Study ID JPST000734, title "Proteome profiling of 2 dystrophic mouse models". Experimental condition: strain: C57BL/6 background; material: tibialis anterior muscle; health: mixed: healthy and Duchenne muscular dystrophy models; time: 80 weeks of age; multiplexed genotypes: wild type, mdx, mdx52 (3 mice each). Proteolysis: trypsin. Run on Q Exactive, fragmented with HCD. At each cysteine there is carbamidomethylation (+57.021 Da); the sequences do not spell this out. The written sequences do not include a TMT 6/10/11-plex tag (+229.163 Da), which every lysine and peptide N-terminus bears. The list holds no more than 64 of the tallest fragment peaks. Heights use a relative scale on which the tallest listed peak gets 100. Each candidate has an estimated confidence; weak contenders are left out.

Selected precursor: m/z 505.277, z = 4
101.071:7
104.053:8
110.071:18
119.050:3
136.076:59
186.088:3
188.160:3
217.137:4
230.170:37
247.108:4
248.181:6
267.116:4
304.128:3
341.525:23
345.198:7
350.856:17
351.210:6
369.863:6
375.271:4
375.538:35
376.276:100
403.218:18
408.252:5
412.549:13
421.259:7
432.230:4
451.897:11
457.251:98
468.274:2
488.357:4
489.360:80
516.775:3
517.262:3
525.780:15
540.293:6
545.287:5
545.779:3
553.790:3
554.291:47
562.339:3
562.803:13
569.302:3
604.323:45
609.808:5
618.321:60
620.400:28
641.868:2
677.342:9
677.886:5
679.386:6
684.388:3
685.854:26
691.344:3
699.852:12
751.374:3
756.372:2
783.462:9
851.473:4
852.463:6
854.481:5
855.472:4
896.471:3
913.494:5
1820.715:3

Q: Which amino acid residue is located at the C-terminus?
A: Lysine, symbol K.

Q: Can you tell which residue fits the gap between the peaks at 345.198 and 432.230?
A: Difference 87.032, in line with serine (S) (residue mass 87.032).

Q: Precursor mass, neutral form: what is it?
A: The value is 2017.079 Da, the product of (m/z − 1.00728) and 4.

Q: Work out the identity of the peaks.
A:
- 101.07: Q immonium
- 104.05: M immonium
- 110.07: H immonium
- 136.08: Y immonium
- 186.09: int. GQ
- 230.17: cleaved tag
- 345.20: b1
- 350.86: b7 3+
- 351.21: b4 2+
- 369.86: b8 3+
- 376.28: y1
- 412.55: b9 3+
- 432.23: b2
- 457.25: b6 2+
- 489.36: y2
- 516.78: b7-H2O 2+
- 517.26: b7-NH3 2+
- 525.78: b7 2+
- 545.29: b8-H2O 2+
- 545.78: b8-NH3 2+
- 554.29: b8 2+
- 609.81: b9-NH3 2+
- 618.32: b9 2+
- 620.40: y3
- 684.39: b4-NH3
- 691.34: b10-NH3 2+
- 699.85: b10 2+
- 756.37: b11-H2O 2+
- 783.46: y4
- 896.47: b6-NH3
- 913.49: b6

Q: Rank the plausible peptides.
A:
1) DSLRPDHGQYMIK: 99%

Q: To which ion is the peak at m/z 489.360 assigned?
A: It is y2 at m/z 489.360: the last 2 residues (IK), charge 1+.

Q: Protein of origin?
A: Titin (Ttn, A2ASS6), residues 16559 to 16571.

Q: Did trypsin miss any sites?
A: It has none.